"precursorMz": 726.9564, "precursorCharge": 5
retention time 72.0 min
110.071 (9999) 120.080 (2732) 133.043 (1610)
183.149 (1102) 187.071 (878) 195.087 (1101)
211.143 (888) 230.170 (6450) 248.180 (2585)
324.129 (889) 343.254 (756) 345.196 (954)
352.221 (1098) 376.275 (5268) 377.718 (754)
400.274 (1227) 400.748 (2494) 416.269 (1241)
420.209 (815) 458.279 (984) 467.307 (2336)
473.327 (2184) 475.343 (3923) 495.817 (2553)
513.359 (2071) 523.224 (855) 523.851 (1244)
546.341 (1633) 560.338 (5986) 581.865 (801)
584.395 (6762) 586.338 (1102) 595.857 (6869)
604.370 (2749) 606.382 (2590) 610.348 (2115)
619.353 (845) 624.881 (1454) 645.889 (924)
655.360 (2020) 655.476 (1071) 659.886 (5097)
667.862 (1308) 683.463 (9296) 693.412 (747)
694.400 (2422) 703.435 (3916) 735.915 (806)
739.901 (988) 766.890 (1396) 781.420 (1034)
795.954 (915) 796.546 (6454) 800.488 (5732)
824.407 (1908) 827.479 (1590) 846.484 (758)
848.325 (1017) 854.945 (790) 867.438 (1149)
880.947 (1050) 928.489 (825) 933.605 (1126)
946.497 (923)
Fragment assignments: 110.071 imm(H); 133.043 imm(C(cam)); 187.071 int GE; 195.087 int HG; 230.170 whole tag; 324.129 int HGE; 343.254 b1; 352.221 y4^2; 376.275 y1; 400.274 b2; 400.748 y5^2; 467.307 b7^2; 475.343 y2; 495.817 b8^2; 513.359 b3; 560.338 b9^2; 584.395 b4; 595.857 b10^2; 606.382 y3; 610.348 y9-H3PO4^2; 659.886 b11^2; 667.862 y10-H3PO4^2; 683.463 b5; 703.435 y4; 739.901 b12^2; 781.420 b13-H2O^2; 796.546 b6; 800.488 y5; 854.945 b14^2; 933.605 b7
Peptide call: (+229.16)-LGLAVIHGEAQC(+57.02)TELDM(+15.99)DDGRHS(+79.97)PPMVK(+229.16), 0.99
Modified residues: a TMT 6/10/11-plex tag on the N-terminus, carbamidomethylation on C12, oxidation on M17, phosphorylation on S23 and a TMT 6/10/11-plex tag on K28
Elemental formula: C145[13C]8H251N40[15N]2O51PS3
Calculated monoisotopic mass: 3629.7447 Da
Precursor mass error: +0.2 ppm
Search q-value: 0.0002
Protein: Phosphoribosyl pyrophosphate synthase-associated protein 1 (PRPSAP1, Q14558)
Protein's organism: Homo sapiens
Observed mass: 3629.746 Da

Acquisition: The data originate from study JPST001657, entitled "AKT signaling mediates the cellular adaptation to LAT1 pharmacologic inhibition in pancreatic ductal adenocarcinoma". Sample species: Homo sapiens. Digestion enzyme: trypsin. Mass spectrometer used: Q Exactive.